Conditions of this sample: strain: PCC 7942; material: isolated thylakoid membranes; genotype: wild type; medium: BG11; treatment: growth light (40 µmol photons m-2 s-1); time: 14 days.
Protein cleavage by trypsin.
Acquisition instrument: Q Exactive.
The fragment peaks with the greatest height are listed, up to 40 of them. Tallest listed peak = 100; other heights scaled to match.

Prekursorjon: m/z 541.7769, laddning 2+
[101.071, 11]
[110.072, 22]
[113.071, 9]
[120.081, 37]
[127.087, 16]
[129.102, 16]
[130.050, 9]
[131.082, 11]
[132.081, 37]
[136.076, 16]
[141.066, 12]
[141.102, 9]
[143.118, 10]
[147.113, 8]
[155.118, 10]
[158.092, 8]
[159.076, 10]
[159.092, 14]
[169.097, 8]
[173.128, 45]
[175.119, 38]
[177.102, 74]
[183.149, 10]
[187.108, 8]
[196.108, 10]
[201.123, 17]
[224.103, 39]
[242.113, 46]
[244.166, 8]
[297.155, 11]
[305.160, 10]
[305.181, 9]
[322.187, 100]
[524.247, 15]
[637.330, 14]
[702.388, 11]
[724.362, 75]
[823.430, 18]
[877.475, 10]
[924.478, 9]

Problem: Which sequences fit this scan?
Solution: {"GTTVSLSDFR": "99%"}

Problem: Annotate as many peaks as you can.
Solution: 120.081 F immonium | 131.082 a2 | 141.066 b2-H2O | 158.092 y1-NH3 | 159.076 b2 | 169.097 internal-VS-H2O | 173.128 internal-TV-CO | 175.119 y1 | 187.108 internal-VS | 201.123 internal-TV | 242.113 b3-H2O | 305.160 y2-NH3 | 322.187 y2 | 524.247 y4 | 637.330 y5 | 724.362 y6 | 823.430 y7 | 924.478 y8

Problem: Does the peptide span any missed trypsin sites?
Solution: No missed sites.

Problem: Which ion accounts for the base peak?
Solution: The ion y2 accounts for m/z 322.187: the last 2 residues (FR), charge 1+.

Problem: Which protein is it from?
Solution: thioredoxin-dependent peroxiredoxin (Synpcc7942_1942, Q31LU7), residues 19 to 28.